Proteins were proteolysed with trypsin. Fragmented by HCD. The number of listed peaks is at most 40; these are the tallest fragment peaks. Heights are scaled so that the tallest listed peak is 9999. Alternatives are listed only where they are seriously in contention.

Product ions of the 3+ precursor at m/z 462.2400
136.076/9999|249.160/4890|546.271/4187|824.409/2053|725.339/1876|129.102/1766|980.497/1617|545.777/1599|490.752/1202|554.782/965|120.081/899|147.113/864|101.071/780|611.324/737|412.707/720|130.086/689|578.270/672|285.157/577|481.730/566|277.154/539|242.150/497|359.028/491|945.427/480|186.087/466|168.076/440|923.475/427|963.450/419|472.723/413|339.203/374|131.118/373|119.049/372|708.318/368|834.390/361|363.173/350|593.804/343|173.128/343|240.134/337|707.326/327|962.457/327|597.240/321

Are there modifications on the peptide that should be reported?
Yes. Modification entry: carbamidomethylation on C9.

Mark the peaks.
y1	147.113
y4	578.270
y5	725.339
y5 2+	363.173
y6	824.409
y6 2+	412.707
y7	923.475
y8	980.497
y8 2+	490.752
y9 2+	554.782
y10 2+	611.324
b2	277.154
y1-H2O	129.102
y1-NH3	130.086
y5-H2O	707.326
y5-NH3	708.318
y9-H2O 2+	545.777
y9-NH3 2+	546.271
a2	249.160
QG internal	186.087
LQ internal	242.150
QGV internal	285.157
Q immonium	101.071
F immonium	120.081
Y immonium	136.076

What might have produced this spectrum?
{"YLQGVVFRC(+57.02)DK": "firm, 99%"}

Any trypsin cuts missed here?
The number of missed sites is 1: after R8.